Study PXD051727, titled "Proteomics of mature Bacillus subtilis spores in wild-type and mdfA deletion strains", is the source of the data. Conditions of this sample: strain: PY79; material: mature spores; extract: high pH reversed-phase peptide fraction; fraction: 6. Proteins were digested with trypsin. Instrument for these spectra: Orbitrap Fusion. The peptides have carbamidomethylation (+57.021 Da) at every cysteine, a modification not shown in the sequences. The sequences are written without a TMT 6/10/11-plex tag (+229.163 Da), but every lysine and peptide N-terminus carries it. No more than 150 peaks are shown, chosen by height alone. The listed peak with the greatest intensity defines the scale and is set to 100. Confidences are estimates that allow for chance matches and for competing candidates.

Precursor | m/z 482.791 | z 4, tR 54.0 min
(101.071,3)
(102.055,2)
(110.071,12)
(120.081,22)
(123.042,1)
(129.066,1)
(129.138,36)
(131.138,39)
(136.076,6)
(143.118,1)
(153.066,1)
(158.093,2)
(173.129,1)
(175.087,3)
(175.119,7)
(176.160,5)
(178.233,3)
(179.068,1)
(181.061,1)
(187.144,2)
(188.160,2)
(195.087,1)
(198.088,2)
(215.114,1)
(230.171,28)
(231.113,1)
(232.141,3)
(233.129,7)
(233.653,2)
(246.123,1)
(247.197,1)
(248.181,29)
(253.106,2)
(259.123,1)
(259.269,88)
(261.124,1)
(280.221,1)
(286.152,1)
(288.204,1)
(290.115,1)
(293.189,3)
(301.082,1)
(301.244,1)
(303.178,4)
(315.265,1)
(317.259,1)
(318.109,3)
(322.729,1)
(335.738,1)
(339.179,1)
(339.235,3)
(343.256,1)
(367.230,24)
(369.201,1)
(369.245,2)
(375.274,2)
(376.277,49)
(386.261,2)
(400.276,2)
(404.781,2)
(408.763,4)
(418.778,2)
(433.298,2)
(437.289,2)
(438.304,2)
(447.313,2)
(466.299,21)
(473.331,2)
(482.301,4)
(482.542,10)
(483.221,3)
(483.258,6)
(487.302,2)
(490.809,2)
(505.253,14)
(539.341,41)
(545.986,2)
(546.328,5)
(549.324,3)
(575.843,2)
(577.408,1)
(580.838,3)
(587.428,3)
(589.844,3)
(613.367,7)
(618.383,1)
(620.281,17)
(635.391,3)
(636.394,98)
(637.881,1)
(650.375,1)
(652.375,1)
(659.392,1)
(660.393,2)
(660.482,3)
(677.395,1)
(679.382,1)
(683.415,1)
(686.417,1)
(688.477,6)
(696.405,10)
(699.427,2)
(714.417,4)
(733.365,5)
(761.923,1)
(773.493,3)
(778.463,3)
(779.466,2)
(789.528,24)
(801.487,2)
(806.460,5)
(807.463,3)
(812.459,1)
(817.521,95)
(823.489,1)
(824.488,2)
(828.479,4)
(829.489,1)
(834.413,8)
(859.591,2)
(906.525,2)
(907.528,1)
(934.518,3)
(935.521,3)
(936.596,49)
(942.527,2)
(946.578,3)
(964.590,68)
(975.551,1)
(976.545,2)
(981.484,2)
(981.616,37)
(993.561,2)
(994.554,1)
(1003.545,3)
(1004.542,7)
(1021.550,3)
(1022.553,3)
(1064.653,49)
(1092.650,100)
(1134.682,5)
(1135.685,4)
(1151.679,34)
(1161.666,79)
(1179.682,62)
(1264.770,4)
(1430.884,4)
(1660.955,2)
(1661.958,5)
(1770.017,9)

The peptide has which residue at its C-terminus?
Lysine, K.

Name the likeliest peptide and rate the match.
1) KTEFQSIPYK (0.99)

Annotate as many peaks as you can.
1092.650: b5; 636.394: y3; 817.521: b3; 1161.666: b6-H2O; 964.590: b4; 1179.682: b6; 376.277: y1; 1064.653: a5; 936.596: a4; 539.341: y2; 131.138: tag reporter; 129.138: tag reporter; 1151.679: a6; 230.171: whole tag; 789.528: a3; 120.081: Imm-F; 233.129: int(PY-CO); 136.076: Imm-Y; 688.477: b2; 946.578: b4-H2O; 101.071: Imm-Q; 660.482: a2; 587.428: b1; 102.055: Imm-E; 618.383: y3-H2O; 261.124: int(PY); 637.881: b7-H2O++; 335.738: b2-H2O++